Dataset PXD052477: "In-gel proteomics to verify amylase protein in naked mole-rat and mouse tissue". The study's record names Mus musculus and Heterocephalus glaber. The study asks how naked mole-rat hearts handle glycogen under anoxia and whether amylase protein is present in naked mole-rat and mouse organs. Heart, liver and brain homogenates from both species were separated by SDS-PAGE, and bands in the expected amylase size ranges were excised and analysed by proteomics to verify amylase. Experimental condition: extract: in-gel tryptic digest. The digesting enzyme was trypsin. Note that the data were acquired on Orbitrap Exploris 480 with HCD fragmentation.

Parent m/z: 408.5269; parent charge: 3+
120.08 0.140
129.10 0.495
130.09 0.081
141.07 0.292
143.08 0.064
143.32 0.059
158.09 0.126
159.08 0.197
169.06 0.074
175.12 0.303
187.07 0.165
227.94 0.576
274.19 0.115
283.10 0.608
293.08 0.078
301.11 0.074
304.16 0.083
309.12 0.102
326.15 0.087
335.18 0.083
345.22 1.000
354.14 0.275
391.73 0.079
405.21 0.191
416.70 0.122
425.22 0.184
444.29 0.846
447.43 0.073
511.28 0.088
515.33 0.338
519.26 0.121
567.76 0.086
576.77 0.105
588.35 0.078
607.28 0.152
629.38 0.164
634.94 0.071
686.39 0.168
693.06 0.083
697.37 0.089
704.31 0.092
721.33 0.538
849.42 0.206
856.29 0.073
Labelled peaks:
mz,ion
175.12,y1
304.16,y2
405.21,y3
607.28,y4
721.33,y5
849.42,y6
425.22,y6++
519.26,y8++
576.77,y9++
187.07,b2
158.09,y1-NH3
704.31,y5-NH3
416.70,y6-NH3++
567.76,y9-H2O++
169.06,b2-H2O
159.08,a2
Hits:
1) ADSTKNW[Oxidation]TER, 0.90
Modified residues: oxidation on W7 | Calculated mass: 1222.5578 Da | Mass error: +0.8 ppm | Matched intensity: 30% | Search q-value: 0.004 | Order not fixed by the main ion series: S3-T4